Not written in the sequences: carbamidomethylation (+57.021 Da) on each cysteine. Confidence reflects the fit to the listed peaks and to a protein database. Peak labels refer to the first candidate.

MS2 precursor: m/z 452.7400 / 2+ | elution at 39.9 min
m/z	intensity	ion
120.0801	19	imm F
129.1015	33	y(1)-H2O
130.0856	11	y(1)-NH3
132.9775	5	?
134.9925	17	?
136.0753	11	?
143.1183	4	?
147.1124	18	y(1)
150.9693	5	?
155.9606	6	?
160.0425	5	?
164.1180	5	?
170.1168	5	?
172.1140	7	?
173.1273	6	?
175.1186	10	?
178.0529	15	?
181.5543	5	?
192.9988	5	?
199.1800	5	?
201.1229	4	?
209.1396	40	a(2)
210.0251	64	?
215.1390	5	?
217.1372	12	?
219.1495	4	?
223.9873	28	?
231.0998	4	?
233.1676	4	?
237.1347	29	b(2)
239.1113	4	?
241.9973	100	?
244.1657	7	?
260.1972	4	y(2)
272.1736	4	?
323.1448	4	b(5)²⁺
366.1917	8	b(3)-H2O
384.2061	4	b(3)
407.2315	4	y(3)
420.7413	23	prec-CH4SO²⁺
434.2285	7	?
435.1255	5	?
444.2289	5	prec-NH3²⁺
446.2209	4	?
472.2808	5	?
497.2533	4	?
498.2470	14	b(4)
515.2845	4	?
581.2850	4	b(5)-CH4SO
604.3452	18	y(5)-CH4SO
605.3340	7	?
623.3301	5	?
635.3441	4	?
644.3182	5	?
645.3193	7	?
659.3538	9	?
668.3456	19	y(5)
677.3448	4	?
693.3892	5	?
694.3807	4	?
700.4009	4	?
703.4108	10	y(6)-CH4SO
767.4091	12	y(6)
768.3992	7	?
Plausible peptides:
  HVFNM(+15.99)LK	secure, 99%
Elemental formula: C41H65N11O10S
Calculated mass: 903.4637 Da
Error: +2.0 ppm
Share of listed intensity explained: 39%
Source protein: Amyloid-beta precursor protein (APP, P05067)
Protein positions: 489-495
Taxon: Homo sapiens
Precursor neutral mass: 903.465 Da
Order taken from the database: none

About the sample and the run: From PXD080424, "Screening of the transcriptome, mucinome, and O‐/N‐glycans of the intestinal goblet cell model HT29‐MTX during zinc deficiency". Derived from Homo sapiens. The sample was digested using trypsin. Fragment spectra were generated by HCD and measured on Orbitrap Eclipse.